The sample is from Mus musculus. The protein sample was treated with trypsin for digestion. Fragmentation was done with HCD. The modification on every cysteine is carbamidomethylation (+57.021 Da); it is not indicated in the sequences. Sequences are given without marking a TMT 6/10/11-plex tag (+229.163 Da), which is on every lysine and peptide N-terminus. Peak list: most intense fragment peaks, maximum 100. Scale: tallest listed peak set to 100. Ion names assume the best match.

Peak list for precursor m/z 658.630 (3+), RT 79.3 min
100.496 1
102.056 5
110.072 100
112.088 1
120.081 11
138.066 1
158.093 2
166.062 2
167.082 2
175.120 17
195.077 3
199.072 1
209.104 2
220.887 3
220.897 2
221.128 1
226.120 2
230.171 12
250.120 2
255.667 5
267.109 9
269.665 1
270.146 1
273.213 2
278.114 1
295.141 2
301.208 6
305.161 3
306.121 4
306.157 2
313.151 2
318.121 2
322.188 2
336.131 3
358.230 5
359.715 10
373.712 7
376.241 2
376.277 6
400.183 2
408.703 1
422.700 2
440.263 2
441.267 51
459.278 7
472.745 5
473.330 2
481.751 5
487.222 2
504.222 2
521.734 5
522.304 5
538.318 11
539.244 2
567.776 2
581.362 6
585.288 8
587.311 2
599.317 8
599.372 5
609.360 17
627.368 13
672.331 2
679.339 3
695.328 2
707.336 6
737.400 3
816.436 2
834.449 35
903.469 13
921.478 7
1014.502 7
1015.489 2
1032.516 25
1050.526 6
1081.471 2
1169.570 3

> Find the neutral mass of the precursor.
The m/z less the proton mass (1.00728), all multiplied by 3, is 1972.868 Da.

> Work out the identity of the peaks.
y1 +R 175.120
y2 +F 322.188
y4 +SI 522.304
y6 +QS 737.400
y7 +P 834.449
b1 +A 301.208
b2 +G 358.230
b3 +T[Phospho] 539.244
b5 +PA 707.336
b6²⁺ +H 422.700
b7²⁺ +E 487.222
y1-NH3 158.093
y2-NH3 305.161
y7-H2O 816.436
y8-H3PO4 903.469
y9-H3PO4 1032.516
y10-H3PO4 1169.570
y10-H3PO4²⁺ 585.288
b3-H3PO4 441.267
b4-H3PO4 538.318
b5-H3PO4 609.360
b6-H3PO4²⁺ 373.712
b8-H3PO4²⁺ 521.734
a1 273.213
a5 679.339
int AH 209.104
int PQ 226.120
int HE 267.109
int PQS-H2O 295.141
int PAH 306.157
int PQS 313.151
int PQSS 400.183
imm E 102.056
imm H 110.072
imm R-NH3 112.088
imm F 120.081
cleaved tag 230.171

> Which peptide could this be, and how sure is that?
AGT[Phospho]PAHES[Phospho]PQSSIFR
P(correct): 99%